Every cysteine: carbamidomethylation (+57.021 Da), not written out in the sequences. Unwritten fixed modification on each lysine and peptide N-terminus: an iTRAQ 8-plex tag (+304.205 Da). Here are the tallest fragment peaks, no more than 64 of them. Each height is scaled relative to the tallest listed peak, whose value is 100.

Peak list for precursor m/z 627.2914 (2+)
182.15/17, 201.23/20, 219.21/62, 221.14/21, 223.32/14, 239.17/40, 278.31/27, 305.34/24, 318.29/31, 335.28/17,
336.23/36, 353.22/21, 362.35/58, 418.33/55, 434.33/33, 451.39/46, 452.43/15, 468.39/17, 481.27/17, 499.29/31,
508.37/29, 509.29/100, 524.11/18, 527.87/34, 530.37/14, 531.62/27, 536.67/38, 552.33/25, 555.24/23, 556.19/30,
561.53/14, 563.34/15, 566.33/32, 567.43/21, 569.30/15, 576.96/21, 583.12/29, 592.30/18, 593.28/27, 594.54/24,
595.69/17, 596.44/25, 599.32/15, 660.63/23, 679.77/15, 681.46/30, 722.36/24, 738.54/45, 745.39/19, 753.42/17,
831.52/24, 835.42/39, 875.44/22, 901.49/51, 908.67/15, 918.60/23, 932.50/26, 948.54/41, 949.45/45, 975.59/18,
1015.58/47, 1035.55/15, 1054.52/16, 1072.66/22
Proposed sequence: GFGDGYNGY
How sure: near certain, 99%
Elemental formula: C50[13C]7H76N13[15N]O18
Calculated monoisotopic mass: 1252.5667 Da
Precursor error: +1.2 ppm
Bonds covered: 8 of 8
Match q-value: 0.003
Measured neutral mass: 1252.568 Da
Specificity: one end was not made by the enzyme
Peak identities: 182.15 is y1; 221.14 is y2-H2O; 239.17 is y2; 335.28 is y3-H2O; 353.22 is y3; 362.35 is b1; 509.29 is b2; 566.33 is b3; 681.46 is b4; 738.54 is b5; 745.39 is y7; 875.44 is y8-NH3; 901.49 is b6; 1015.58 is b7; 1054.52 is b8-H2O; 1072.66 is b8

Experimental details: This sample is of Rattus rattus origin. Conditions of this sample: material: INS-1E insulinoma cells; strain: INS-1E. Enzyme: trypsin. Instrument: LTQ Orbitrap Velos; fragmentation: CID. Fragment m/z values are accurate only to about 0.5.